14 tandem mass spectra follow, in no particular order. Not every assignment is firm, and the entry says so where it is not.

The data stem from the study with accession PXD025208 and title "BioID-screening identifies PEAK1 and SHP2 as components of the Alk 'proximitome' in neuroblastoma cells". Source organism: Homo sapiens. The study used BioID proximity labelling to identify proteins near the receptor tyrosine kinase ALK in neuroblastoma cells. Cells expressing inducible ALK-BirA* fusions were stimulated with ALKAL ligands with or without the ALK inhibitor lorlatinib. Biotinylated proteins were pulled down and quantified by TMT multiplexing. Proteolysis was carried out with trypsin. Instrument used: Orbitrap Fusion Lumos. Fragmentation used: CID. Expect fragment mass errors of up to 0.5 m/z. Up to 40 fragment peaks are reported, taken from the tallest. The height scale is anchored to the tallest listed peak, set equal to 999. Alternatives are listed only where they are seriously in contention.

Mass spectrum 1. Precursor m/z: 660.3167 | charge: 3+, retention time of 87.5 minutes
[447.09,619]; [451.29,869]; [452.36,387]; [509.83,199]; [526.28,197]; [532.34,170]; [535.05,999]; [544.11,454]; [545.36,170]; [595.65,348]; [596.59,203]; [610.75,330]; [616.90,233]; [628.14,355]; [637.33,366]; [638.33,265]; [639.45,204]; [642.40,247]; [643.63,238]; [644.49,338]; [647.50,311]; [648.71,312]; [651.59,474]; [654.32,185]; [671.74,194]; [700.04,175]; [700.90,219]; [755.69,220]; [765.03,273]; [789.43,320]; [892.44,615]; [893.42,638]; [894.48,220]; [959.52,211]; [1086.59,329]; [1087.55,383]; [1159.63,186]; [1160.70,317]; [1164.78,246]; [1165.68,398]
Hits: no reliable match

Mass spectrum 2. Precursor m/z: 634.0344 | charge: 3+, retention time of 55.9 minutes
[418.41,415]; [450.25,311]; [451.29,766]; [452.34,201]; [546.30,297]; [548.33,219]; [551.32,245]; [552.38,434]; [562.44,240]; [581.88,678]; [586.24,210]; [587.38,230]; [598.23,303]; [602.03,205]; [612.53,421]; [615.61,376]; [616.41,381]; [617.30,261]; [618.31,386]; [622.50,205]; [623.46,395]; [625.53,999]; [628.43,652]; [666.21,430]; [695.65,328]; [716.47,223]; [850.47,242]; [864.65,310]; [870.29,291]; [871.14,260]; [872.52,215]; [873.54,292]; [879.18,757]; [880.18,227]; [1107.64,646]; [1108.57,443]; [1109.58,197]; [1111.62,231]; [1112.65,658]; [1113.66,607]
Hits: no peptide assigned

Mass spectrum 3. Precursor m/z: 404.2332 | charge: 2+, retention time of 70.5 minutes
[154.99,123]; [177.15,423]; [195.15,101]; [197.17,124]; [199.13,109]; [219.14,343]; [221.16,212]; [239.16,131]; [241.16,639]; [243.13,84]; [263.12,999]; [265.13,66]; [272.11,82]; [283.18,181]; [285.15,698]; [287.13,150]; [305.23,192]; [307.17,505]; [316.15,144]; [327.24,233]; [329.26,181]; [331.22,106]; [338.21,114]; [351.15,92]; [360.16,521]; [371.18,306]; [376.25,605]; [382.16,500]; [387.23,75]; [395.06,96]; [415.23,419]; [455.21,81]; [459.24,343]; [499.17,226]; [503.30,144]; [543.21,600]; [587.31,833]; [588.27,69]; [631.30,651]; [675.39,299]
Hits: unassigned

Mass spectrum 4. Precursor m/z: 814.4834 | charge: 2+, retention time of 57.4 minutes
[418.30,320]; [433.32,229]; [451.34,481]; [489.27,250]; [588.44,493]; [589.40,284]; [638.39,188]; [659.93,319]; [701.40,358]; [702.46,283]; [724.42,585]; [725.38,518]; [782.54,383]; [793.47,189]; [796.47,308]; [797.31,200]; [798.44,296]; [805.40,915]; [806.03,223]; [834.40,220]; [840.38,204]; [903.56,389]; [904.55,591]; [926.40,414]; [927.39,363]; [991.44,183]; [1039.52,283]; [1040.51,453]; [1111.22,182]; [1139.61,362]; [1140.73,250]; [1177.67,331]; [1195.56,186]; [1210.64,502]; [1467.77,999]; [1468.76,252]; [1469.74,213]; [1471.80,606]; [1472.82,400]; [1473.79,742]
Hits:
1) [+304.2071]-LAVISDSGEK[+304.2071] at M+1	0.85
Matched intensity: 25%; Order not fixed by the main ion series: S5-D6, S7-E9
Identified fragments: y4 at 724.42, b3 at 588.44, y1 at 451.34, y6 at 926.40, b6 at 903.56, b4 at 701.40, b1 at 418.30, y7 at 1039.52, b2 at 489.27, y1-H2O at 433.32

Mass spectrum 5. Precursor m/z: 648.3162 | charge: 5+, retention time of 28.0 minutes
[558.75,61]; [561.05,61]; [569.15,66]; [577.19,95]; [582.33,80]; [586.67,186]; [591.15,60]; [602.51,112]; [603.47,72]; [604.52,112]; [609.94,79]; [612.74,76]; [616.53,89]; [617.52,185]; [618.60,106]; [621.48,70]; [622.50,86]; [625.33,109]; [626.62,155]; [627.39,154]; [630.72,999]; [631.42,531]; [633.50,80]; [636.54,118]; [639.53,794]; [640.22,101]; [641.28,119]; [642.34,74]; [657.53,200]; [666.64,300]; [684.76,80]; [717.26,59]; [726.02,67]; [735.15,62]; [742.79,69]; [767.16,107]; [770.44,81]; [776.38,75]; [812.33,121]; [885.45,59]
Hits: not identified

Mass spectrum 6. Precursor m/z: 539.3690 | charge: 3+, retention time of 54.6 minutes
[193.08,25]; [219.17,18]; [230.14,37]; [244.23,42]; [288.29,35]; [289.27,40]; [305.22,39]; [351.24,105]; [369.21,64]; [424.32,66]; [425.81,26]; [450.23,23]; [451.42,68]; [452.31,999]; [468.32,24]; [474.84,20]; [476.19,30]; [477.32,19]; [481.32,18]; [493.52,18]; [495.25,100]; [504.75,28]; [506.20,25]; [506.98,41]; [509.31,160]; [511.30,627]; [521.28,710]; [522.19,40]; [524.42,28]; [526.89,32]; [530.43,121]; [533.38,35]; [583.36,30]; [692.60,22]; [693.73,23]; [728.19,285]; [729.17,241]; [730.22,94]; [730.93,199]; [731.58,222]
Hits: none found

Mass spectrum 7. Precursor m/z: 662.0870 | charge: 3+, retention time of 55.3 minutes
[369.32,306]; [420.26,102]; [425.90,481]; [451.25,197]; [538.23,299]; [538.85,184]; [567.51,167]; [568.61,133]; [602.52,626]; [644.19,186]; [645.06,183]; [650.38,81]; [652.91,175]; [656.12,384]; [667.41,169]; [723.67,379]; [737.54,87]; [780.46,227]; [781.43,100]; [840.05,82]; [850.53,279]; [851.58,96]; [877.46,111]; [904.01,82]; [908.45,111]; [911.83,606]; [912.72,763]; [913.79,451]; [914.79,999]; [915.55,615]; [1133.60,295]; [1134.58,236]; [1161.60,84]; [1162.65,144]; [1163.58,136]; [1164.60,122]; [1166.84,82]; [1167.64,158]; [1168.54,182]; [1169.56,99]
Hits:
1) [+304.2071]-K[+304.2071]IPQQLESK[+304.2071] at M+1	0.90
Matched intensity: 39%; Order not fixed by the main ion series: P3-Q4
Identified fragments: b5^2 at 602.52, b2^2 at 425.90, b7^2 at 723.67, b1^2 at 369.32, y7 at 1133.60, b2 at 850.53, y7+i at 1134.58, y4 at 780.46, y1 at 451.25, b4^2 at 538.85, y3 at 667.41, y7^2 at 567.51, y5 at 908.45, y4+i at 781.43, b2+i at 851.58, b1 at 737.54

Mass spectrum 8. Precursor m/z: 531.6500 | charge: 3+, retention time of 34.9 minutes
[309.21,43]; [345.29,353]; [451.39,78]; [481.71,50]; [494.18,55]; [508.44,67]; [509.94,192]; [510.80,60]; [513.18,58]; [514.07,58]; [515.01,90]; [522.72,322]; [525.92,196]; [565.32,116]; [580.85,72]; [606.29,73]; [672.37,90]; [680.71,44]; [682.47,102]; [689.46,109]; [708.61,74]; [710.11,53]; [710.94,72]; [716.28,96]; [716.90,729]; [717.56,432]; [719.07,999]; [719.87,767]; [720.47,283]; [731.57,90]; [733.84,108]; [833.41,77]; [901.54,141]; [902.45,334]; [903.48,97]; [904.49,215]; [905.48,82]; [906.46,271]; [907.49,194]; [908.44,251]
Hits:
1) [+304.2071]-IRDPNQGGK[+304.2071]	0.55
Identified fragments: b3^2 at 345.29, y6 at 904.49, p-H2O^3 at 525.92, y3 at 565.32, b3 at 689.46, b3-NH3 at 672.37, b6^2 at 515.01, y6+i at 905.48, y1 at 451.39, y2 at 508.44

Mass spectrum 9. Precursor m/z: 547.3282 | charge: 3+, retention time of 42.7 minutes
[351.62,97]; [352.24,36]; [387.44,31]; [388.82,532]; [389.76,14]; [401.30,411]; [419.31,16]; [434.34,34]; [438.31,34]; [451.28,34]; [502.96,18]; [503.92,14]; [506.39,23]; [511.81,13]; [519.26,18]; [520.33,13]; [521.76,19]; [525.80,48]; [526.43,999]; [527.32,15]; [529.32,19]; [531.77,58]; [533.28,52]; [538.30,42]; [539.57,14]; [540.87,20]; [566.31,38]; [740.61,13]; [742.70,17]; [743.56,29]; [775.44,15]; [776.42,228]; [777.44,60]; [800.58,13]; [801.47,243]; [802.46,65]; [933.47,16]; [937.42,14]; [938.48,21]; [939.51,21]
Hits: no peptide assigned

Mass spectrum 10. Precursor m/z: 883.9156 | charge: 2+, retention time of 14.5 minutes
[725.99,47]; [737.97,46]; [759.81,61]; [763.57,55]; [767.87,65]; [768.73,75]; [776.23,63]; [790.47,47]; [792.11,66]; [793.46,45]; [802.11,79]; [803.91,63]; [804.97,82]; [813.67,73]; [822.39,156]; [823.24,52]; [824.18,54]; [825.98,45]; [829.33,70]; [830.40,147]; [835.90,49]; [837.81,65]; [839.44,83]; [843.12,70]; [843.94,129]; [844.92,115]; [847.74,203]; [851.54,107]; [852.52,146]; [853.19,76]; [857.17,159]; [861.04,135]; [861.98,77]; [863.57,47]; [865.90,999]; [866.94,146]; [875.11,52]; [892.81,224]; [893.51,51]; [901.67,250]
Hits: unidentified

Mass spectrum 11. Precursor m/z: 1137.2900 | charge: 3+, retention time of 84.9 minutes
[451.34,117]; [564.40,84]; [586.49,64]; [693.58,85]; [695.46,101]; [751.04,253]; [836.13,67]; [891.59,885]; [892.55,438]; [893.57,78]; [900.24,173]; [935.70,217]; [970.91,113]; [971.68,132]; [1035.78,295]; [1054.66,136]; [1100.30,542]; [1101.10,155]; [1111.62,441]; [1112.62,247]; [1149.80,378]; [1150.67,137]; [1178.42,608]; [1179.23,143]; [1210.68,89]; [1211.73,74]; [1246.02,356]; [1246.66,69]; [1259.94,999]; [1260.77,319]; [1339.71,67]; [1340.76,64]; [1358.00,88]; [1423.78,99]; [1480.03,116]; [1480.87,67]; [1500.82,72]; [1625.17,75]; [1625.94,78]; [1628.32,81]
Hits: unassigned

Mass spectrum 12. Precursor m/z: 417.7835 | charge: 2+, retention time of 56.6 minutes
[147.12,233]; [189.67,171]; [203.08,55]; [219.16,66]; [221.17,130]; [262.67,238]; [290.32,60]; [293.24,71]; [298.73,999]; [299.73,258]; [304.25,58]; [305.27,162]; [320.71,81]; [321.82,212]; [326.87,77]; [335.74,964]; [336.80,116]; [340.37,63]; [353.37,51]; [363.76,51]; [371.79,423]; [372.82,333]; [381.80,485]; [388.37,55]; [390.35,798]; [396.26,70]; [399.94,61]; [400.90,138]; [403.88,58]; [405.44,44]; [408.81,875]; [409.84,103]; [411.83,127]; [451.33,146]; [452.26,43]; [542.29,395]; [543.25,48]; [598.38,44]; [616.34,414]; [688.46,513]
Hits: not identified

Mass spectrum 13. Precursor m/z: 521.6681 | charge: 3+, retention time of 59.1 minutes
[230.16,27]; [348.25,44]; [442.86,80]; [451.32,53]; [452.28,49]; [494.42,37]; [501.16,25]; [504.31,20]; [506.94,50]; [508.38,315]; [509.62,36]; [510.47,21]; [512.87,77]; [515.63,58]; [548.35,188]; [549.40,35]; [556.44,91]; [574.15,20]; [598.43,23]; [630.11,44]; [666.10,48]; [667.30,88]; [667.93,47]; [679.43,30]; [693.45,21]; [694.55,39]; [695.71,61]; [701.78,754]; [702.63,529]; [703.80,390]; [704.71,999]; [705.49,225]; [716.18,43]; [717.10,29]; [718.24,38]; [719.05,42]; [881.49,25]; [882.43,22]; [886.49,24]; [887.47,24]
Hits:
1) [+304.2071]-FLLHSLPK[+304.2071]	0.25
Identified fragments: b6^2 at 508.38, y2 at 548.35, y7^2 at 556.44, b5-H2O^2 at 442.86, y1 at 451.32, y2+i at 549.40

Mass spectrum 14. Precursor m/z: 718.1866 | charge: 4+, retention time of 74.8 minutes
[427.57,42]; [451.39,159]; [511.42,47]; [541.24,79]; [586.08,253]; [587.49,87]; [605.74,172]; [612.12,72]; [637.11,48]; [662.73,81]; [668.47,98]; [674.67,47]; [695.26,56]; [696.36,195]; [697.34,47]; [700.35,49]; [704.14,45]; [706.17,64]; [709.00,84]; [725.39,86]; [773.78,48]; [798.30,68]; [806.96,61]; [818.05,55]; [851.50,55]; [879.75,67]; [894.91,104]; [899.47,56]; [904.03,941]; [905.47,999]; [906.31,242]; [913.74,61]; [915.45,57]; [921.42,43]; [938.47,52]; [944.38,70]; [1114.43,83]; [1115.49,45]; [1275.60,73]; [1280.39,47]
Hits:
1) [+304.2071]-LYDTAMDK[+304.2071]LEVVK[+304.2071]K[+304.2071]	0.95
Precursor mass error: +1.1 ppm; Matched intensity: 26%; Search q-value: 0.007; Order not fixed by the main ion series: L1-D3, T4-D7, K8-L9, V11-K13
Identified fragments: y7^3 at 586.08, b3 at 696.36, y5^2 at 605.74, y1 at 451.39, b10^2 at 894.91, a3 or y9^3 at 668.47, y11^3 at 725.39, b7 at 1114.43, y6^2 or y9-NH3^3 at 662.73, b3+i at 697.34, b7+i at 1115.49